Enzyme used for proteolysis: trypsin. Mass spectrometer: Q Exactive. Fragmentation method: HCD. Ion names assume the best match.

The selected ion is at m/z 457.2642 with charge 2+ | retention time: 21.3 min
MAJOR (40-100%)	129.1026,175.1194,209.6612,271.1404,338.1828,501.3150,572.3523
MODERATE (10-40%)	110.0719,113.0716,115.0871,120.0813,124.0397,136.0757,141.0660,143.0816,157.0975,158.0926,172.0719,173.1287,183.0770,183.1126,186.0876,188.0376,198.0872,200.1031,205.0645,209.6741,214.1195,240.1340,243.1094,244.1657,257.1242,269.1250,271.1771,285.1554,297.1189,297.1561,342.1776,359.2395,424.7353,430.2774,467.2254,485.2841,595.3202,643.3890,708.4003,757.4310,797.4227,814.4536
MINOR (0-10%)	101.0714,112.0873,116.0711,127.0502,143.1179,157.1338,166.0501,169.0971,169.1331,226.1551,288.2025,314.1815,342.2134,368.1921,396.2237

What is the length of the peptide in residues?
The peptide has 10 residues.

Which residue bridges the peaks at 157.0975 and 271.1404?
Between the peaks lies a gap of 114.0429, matching asparagine (N), for which the residue mass is 114.0429.

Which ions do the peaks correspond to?
y1 +R (175.12) | y2 +I (288.20) | y3 +A (359.24) | y4 +A (430.28) | y5 +A (501.32) | y6 +A (572.35) | y7 +A (643.39) | y8 +N (757.43) | y9 +G (814.45) | b2 +VG (157.10) | b3 +N (271.14) | b4 +A (342.18) | y1-17 (158.09) | y2-17 (271.18) | y3-17 (342.21) | y9-17 (797.42) | b6-17 (467.23) | a2 (129.10) | a4 (314.18) | internal-AA-28 (115.09) | internal-AA (143.08) | internal-GN (172.07) | internal-NA (186.09) | internal-AAA (214.12) | internal-GNA (243.11) | internal-NAA (257.12) | internal-AAAA (285.16) | immonium R-17 (112.09)

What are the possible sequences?
1. VGNAAAAAIR: very strong, 99%

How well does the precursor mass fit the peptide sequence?
From the calculated m/z, 457.2643, an error of -0.3 ppm follows.

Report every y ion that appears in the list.
y1, y2, y3, y4, y5, y6, y7, y8 and y9.